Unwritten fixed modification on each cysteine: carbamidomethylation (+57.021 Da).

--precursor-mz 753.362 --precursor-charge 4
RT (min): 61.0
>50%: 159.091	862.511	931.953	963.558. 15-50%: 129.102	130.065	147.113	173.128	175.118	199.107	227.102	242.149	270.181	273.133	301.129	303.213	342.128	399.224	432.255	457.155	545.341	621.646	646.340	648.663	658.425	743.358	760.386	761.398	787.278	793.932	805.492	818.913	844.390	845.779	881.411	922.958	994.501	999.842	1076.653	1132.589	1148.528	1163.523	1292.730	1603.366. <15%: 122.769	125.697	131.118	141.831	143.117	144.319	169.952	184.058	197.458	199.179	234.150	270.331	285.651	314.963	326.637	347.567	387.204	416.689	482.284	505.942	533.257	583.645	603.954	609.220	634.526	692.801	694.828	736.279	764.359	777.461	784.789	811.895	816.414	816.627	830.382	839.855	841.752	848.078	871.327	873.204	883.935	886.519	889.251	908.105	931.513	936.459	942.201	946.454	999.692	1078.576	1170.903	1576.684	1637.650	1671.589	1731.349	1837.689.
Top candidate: KMCLLNWSDPEDDGGSEITGFIIERK [0.99]
Modified residues: only the fixed ones | Chemical formula: C130H204N34O44S2 | Intensity explained: 44% | Backbone bonds with an ion: 17 of 25 | From protein: Titin (TTN, Q8WZ42) | Protein's organism: Homo sapiens | Order taken from the database: K1-L4, S8-D9, P10-E11, D13-G15, S16-E17
Peak identities:
ion	m/z
y1-H2O	129.102
y1	147.113
imm. W	159.091
y2	303.213
internal DPE	342.128
internal CLL	387.204
y3	432.255
internal DPED	457.155
y8++	482.284
b4	533.257
y4	545.341
y17+++	621.646
b5	646.340
y5	658.425
b6-NH3	743.358
b6	760.386
y14++	761.398
y6	805.492
y15++	818.913
y7	862.511
y17-H2O++	922.958
y17++	931.953
b7	946.454
y8	963.558
y9	1076.653
b9	1148.528
y11	1292.730

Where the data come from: The sample under study is from Homo sapiens. Recorded for this sample: clinical group: histologically normal; time: fetal; material: heart; extract: basic reversed-phase peptide fractionation; method: basic reversed-phase fractionation, LTQ Orbitrap Elite; fraction: 28. Protease used: trypsin. Fragmentation method: HCD.